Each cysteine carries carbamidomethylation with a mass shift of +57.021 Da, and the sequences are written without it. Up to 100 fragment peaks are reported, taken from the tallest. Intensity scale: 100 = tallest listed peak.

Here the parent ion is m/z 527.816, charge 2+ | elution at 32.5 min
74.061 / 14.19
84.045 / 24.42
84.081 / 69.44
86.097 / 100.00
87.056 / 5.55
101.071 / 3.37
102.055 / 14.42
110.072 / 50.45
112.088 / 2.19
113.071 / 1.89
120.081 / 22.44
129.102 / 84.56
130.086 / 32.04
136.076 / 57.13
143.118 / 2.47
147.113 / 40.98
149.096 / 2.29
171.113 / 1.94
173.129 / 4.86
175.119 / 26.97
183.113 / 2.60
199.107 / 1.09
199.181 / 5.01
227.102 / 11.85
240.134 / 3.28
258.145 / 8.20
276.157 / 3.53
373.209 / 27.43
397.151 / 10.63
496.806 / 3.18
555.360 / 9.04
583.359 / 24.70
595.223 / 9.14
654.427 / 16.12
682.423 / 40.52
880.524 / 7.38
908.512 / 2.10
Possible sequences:
  LRDVVVPEK | 95%
Chemical formula: C47H83N13O14
Calculated monoisotopic mass: 1053.6182 Da
Share of listed intensity explained: 68%
Cleavages seen: 4 of 8
Neutral mass: 1053.617 Da
Matched peaks:
immonium E-18: 84.05
immonium K-17: 84.08
immonium L/I: 86.10
immonium E: 102.06
immonium R-17: 112.09
y1-18: 129.10
y1-17: 130.09
y1: 147.11
y2-18: 258.15
y2: 276.16
y3: 373.21
a5: 555.36
b5: 583.36
a6: 654.43
b6: 682.42
a8: 880.52
b8: 908.51

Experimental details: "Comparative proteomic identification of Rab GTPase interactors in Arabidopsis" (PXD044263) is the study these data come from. Sample from Arabidopsis thaliana. The study sought candidate interactors of post-Golgi Rab GTPases in Arabidopsis roots. GFP-tagged RAB-A5c, RAB-A2a and RAB-G3f were pulled down with anti-GFP beads from crosslinked microsomes, with untagged wild-type Col-0 plants as control, about three replicates per line. Interactor lists were ranked by comparing the proteomes. The proteins had been digested by trypsin. The peptides were measured on Q Exactive.